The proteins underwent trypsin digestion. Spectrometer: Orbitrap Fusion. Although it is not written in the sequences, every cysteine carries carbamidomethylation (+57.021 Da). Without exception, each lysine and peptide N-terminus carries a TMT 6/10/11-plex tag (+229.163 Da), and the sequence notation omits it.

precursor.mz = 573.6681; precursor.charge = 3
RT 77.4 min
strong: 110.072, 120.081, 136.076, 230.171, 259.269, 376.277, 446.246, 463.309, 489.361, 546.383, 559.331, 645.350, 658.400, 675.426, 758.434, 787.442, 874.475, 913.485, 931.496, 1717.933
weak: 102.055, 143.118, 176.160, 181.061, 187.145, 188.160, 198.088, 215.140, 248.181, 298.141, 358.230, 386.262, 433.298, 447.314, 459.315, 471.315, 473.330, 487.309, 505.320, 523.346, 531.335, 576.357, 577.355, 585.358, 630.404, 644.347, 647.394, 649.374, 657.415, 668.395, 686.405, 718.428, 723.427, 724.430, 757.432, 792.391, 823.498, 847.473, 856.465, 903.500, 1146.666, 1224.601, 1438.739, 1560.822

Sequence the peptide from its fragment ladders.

Neutral precursor mass: 1717.982 Da, from m/z 573.6681 at charge 3+.

y series, C-terminal residue first, counted from water plus a proton (19.018):
y1 376.277: +357.259 = K(+229.16)
y2 489.361: +113.084 = L/I
y3 546.383: +57.022 = G
y4 675.426: +129.043 = E
Delta mass, final y ion to intact peptide (MH+): 1043.56 = a gap, not read here

The b ions, taken from the N-terminus, build up from a proton (1.007):
b2 446.246: +445.239 = a gap that may be D + T, or E + S, after taking off the terminal +229.16 (this step gives no order)
b3 559.331: +113.085 = L/I
b4 658.400: +99.069 = V
b5 787.442: +129.042 = E
b6 874.475: +87.033 = S
b7 931.496: +57.021 = G

Given the precursor mass, the b ion at 931.496 and the y ion at 675.426 break bonds that are 113.08 apart: L/I

What the steps support is [gap 445.239]LVESGLEGLK; they leave the rest open. L is written for L/I.

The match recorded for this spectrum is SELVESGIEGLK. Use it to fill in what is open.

445.239 = (tmt)-SE (calculated 445.238)
Its calculated mass is 1717.987 Da, and the precursor gives 1717.982.

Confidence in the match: 0.99
Interpreted peaks: 376.277 -> y1+ | 489.361 -> y2+ | 546.383 -> y3+ | 675.426 -> y4+ | 446.246 -> b2+ | 559.331 -> b3+ | 658.400 -> b4+ | 787.442 -> b5+ | 874.475 -> b6+ | 931.496 -> b7+ | 657.415 -> y4-H2O+ | 856.465 -> b6-H2O+ | 913.485 -> b7-H2O+ | 531.335 -> a3+ | 630.404 -> a4+ | 903.500 -> a7+ | 102.055 -> E immonium | 230.171 -> intact tag